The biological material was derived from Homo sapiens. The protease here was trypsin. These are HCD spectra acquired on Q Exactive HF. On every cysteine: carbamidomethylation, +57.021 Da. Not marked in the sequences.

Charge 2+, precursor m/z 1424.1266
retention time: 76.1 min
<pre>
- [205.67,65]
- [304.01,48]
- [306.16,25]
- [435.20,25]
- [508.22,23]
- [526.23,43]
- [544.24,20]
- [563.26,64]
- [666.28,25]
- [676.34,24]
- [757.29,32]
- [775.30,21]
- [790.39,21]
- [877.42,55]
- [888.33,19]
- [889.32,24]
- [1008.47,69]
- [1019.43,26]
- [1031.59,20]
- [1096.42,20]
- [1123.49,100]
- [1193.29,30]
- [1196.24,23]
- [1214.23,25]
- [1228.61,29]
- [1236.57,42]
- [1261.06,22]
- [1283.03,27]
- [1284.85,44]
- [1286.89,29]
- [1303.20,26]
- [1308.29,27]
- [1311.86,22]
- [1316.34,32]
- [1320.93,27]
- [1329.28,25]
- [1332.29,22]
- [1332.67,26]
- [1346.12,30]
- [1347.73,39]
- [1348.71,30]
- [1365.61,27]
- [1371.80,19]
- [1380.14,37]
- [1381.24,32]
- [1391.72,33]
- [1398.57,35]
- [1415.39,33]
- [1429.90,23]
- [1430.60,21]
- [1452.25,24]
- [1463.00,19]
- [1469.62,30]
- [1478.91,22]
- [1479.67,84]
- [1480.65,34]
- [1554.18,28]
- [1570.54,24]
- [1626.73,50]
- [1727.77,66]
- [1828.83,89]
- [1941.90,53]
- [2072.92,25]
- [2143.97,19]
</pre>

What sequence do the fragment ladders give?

Since the precursor at m/z 1424.1266 has charge 2+, its neutral mass is 2846.239 Da.

Beginning at water plus a proton (19.018), read the y ions from the C-terminus:
y2 306.16: +287.14 = a gap that may be M + R, or T + W (this step gives no order)
y3 435.20: +129.04 = E
y4 563.26: +128.06 = Q
y5 676.34: +113.08 = L/I
y6 790.39: +114.05 = N
y7 877.42: +87.03 = S
y8 1008.47: +131.05 = M
y9 1123.49: +115.02 = D
y10 1236.57: +113.08 = L/I
y11 1365.61: +129.04 = E
y13 1626.73: +261.12 = a gap that may be F + N (this step gives no order)
y14 1727.77: +101.04 = T
y15 1828.83: +101.06 = T
y16 1941.90: +113.07 = L/I
y18 2143.97: +202.07 = a gap that may be A + M, or D + S (this step gives no order)
Last y -> MH+ (whole peptide): 703.28 = a gap (residues unknown)

Here is the b series, read from the N-terminus and starting from a proton (1.007):
b? 544.24: +543.23 = a gap (residues unknown)
b? 775.30: +231.06 = a gap that may be A + C(+57.02) (this step gives no order)
b? 1019.43: +244.13 = a gap that may be F + P, or L/I + M (this step gives no order)

Across the two ladders, b 544.24 to the complement of y 2143.97: 160.04 = C(+57.02)
Across the two ladders, b 775.30 to the complement of y 2143.97: 71.02 = A
Across the two ladders, b 775.30 to the complement of y 1941.90: 131.05 = M

Sequence with mass gaps: (543.23 Da)CAMLTT(261.12 Da)ELDMSNLQE(287.14 Da). L = Leu or Ile.

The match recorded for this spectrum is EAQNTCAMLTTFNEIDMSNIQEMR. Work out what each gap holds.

EAQNT accounts for the 543.23 gap (calc. 543.229).
FN accounts for the 261.12 gap (calc. 261.111).
MR accounts for the 287.14 gap (calc. 287.142).
Total: 2846.234 Da calculated, 2846.239 Da from the precursor.

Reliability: 99%
Peaks accounted for: y2 = 306.16 | y3 = 435.20 | y4 = 563.26 | y5 = 676.34 | y6 = 790.39 | y7 = 877.42 | y8 = 1008.47 | y9 = 1123.49 | y10 = 1236.57 | y11 = 1365.61 | y13 = 1626.73 | y14 = 1727.77 | y15 = 1828.83 | y16 = 1941.90 | y18 = 2143.97 | b5 = 544.24 | b7 = 775.30 | b9 = 1019.43 | b5-18 = 526.23 | b7-18 = 757.29 | b8-18 = 888.33 | b8-17 = 889.32